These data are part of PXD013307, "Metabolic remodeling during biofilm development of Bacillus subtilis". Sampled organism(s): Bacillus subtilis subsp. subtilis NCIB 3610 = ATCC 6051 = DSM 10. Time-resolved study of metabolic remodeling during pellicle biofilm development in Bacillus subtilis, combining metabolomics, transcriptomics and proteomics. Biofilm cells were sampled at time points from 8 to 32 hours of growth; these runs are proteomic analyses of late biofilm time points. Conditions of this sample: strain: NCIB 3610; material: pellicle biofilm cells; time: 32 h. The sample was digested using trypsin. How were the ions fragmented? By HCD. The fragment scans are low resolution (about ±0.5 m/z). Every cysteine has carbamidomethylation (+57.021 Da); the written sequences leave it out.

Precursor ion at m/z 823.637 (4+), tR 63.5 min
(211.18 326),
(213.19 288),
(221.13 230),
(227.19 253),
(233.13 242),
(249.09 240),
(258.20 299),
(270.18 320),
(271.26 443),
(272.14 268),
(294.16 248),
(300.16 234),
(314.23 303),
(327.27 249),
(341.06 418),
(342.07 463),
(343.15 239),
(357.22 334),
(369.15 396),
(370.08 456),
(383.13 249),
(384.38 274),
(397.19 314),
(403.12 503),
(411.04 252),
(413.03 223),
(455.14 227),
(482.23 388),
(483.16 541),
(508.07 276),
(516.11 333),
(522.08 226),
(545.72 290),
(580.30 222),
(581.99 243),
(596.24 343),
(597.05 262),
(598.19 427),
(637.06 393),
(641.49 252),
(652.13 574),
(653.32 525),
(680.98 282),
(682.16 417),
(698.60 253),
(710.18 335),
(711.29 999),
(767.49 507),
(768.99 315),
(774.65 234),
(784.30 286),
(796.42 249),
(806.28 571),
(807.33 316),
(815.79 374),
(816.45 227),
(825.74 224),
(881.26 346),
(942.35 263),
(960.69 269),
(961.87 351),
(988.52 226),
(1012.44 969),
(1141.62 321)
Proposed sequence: DGDDIYCEMPLTFAQAALGDEVEVPTLHGK, 90%
Elemental formula: C143H219N35O50S2
Calculated mass: 3290.5111 Da
Intensity explained: 8%
Bond coverage: 4 of 29
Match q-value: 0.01
Protein: Chaperone protein DnaJ (dnaJ, P17631)
Precursor neutral mass: 3290.519 Da
Order taken from the database: D1-D4, Y6-V24, P25-L27, H28-K30
Assigned peaks:
* 341.06 = y3
* 403.12 = b4
* 516.11 = b5
* 652.13 = y6